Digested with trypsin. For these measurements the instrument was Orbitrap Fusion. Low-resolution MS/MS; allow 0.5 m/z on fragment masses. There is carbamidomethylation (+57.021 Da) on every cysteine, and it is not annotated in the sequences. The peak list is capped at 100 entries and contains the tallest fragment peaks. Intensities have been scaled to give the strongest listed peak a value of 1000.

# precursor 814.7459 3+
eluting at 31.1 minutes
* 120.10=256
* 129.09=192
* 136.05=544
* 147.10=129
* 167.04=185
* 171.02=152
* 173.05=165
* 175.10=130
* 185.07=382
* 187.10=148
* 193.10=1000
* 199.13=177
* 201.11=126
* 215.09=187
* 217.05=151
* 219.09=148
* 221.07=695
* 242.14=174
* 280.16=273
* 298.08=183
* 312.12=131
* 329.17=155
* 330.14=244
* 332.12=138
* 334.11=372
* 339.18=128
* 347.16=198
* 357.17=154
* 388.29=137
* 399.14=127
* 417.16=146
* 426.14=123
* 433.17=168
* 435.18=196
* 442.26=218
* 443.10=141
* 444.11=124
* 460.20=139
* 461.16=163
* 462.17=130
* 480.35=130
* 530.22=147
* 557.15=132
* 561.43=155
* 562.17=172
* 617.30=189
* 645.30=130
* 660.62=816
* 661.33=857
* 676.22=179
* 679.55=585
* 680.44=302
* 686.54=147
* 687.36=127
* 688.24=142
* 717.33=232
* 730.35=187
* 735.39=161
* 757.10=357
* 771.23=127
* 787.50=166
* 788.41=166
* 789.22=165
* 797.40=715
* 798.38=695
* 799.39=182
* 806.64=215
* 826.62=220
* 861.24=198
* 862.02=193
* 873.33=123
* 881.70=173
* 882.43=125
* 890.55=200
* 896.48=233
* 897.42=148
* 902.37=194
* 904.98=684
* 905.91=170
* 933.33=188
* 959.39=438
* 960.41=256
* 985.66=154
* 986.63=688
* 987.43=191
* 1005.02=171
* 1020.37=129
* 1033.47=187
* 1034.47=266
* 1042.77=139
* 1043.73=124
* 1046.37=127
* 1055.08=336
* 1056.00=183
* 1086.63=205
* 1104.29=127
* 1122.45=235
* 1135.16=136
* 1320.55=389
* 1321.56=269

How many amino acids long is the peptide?
A total of 22 residues.

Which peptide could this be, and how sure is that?
GYLTDLQSMIPTYGGDINDIKK - 0.99

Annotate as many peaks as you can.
{"136.05": "imm Y", "147.10": "y1", "193.10": "a2", "221.07": "b2", "334.11": "b3", "388.29": "y3", "417.16": "b4-H2O", "435.18": "b4", "480.35": "y9^2", "617.30": "y5", "660.62": "y12^2 or b12^2", "717.33": "y13^2", "730.35": "y6", "826.62": "y15^2", "890.55": "y16^2", "902.37": "y8", "959.39": "y9", "960.41": "y9 13C", "1055.08": "y19^2", "1122.45": "y10 or b10", "1320.55": "y12 or b12"}

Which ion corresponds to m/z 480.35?
Ion y9^2 is the peak at m/z 480.35: the last 9 residues (GGDINDIKK), charge 2+.